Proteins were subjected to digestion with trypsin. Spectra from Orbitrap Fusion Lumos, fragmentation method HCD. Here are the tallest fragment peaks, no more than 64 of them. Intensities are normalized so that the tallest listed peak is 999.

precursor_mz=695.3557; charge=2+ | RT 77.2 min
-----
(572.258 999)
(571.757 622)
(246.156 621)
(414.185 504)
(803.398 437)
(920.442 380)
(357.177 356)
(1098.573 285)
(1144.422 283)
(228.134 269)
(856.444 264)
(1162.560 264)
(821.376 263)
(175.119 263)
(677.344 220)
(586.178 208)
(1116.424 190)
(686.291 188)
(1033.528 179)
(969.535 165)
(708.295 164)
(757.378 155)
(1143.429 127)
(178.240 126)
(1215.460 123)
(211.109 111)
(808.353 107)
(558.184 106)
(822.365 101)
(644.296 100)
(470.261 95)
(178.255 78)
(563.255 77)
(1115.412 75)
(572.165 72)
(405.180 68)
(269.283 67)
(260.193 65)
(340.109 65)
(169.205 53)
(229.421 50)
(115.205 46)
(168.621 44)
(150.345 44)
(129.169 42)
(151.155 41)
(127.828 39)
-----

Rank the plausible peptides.
VQEIVLEM[+15.9949]QER (confident, 99%)

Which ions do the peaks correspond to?
y1+ at 175.119; b2-NH3+ at 211.109; b2+ at 228.134; b3+ at 357.177; b4+ at 470.261; y5-CH4SO+ at 644.296; y5+ at 708.295; y6-CH4SO+ at 757.378; y6+ at 821.376; y7-CH4SO+ at 856.444; y7+ at 920.442; y8-CH4SO+ at 969.535; y8+ at 1033.528; y9-CH4SO+ at 1098.573; y9+ at 1162.560

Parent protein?
Tryptophan--tRNA ligase, cytoplasmic (wars-1, G5EDY2), residues 385 to 395.

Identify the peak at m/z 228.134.
The ion b2+ gives the peak at m/z 228.134; it corresponds to the first 2 residues (VQ), charge 1+.